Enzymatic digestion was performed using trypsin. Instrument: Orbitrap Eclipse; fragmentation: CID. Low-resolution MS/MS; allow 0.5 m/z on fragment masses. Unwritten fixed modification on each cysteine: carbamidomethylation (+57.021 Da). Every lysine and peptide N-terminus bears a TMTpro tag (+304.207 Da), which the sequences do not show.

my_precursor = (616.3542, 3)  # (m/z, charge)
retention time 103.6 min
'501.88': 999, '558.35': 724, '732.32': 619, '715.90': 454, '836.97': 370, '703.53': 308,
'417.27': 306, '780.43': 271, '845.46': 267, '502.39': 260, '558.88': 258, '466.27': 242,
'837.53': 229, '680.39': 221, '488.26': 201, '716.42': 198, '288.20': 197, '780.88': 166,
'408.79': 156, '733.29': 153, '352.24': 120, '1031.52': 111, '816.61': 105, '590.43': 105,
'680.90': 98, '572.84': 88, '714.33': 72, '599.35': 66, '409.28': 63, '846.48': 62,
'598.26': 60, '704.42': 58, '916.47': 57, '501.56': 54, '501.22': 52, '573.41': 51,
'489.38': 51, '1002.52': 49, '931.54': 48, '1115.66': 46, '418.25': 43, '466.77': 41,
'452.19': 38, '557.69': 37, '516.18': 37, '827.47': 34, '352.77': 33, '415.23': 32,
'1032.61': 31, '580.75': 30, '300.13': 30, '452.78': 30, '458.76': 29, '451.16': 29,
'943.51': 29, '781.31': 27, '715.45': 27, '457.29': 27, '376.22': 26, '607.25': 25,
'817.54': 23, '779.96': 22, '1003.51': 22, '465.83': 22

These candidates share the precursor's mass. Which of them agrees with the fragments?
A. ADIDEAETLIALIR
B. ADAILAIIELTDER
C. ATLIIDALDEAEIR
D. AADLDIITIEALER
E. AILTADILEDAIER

C. Count the b and y ions that match: 2 for A, 1 for B, 17 for C, 3 for D and 10 for E.

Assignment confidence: confident
Matched peaks: {"y2": 288.20, "y3": 417.27, "y4": 488.26, "y6": 732.32, "y7": 845.46, "y8": 916.47, "y8++": 458.76, "y9": 1031.52, "y9++": 516.18, "y10++": 572.84, "b1": 376.22, "b3": 590.43, "b4": 703.53, "b4++": 352.24, "b5": 816.61, "b5++": 408.79, "b6": 931.54, "b6++": 466.27, "b7++": 501.88, "b8": 1115.66, "b8++": 558.35, "b10++": 680.39, "b11++": 715.90, "b12++": 780.43, "b13++": 836.97, "y5-H2O": 599.35, "y6-H2O": 714.33, "y7-H2O": 827.47, "y3 isotope": 418.25, "y4 isotope": 489.38, "b4 isotope": 704.42, "y6-H2O isotope": 715.45, "y6 isotope": 733.29, "b5 isotope": 817.54, "y7 isotope": 846.48, "y9 isotope": 1032.61}